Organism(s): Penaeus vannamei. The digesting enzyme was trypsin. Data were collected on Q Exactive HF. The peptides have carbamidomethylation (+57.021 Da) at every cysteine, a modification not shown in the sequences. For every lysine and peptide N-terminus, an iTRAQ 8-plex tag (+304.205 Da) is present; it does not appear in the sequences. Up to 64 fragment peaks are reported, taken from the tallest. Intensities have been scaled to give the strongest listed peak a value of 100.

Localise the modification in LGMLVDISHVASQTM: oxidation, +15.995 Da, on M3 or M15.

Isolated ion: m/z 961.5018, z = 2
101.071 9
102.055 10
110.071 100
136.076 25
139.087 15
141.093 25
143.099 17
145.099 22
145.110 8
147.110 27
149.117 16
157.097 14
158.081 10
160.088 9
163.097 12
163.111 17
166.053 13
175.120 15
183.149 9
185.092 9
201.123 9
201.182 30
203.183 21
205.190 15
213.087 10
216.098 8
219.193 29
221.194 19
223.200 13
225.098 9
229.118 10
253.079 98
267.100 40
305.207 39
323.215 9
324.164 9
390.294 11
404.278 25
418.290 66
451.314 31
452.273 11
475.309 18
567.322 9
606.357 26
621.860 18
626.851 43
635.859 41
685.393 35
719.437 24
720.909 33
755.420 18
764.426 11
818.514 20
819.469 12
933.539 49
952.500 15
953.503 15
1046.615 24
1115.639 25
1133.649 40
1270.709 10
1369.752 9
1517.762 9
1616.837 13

The observation of b9^2+ at 635.859, b6 at 933.539 and b8 at 1133.649 is consistent with M15 and inconsistent with M3. The site is M15, that is, LGMLVDISHVASQTM(ox).

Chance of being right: 99%
Peak labels:
  101.07 immonium Q
  102.06 y1-CH4SO
  110.07 immonium H
  166.05 y1
  201.12 IS internal
  216.10 SQ internal
  225.10 SH internal
  229.12 DI internal
  267.10 y2
  324.16 SHV internal
  418.29 b1
  606.36 b3
  626.85 b9-H2O^2+
  635.86 b9^2+
  685.39 b10^2+
  719.44 b4
  720.91 b11^2+
  755.42 b12-H2O^2+
  764.43 b12^2+
  818.51 b5
  933.54 b6
  952.50 precursor-H2O^2+
  1046.62 b7
  1115.64 b8-H2O
  1133.65 b8
  1270.71 b9